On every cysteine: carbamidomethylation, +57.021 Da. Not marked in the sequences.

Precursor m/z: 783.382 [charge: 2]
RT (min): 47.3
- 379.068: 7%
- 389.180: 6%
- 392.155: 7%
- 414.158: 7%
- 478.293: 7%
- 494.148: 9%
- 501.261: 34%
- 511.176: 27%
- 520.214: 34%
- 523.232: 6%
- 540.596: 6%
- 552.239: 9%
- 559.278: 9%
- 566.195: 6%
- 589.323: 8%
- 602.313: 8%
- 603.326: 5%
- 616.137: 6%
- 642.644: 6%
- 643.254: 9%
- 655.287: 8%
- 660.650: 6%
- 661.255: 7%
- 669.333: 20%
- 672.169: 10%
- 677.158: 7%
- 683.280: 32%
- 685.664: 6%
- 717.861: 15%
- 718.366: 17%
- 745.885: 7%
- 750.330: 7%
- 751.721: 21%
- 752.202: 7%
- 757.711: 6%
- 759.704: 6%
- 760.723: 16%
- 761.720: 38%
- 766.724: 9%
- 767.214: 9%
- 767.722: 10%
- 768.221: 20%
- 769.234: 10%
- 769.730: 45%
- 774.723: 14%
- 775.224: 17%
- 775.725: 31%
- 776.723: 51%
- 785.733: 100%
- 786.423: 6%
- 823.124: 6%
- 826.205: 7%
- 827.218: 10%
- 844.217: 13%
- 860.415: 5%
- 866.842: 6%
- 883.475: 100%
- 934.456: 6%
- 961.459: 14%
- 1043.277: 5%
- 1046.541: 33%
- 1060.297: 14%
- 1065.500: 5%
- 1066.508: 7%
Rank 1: MPYQYPALTPEQK
Confidence: 0.99
Formula: C72H108N16O21S | Theoretical neutral mass: 1564.7596 Da | Bonds covered: 8 of 12 | Measured neutral mass: 1564.749 Da | Order not shown by the fragments: A7-L8, P10-K13
Peak identities:
501.261 y4
602.313 y5
786.423 y7
883.475 y8
1046.541 y9
669.333 y11^2
717.861 y12^2
392.155 b3
520.214 b4
683.280 b5
1065.500 b9
655.287 a5
389.180 int PYQ
552.239 int PYQY
718.366 y12^2 13C

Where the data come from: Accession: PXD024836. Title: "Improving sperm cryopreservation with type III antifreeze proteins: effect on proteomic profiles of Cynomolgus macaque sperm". Recorded for this sample: organism: Macaca fascicularis; material: sperm. Protein digestion was performed with trypsin. Measurements were performed with timsTOF Pro as the instrument.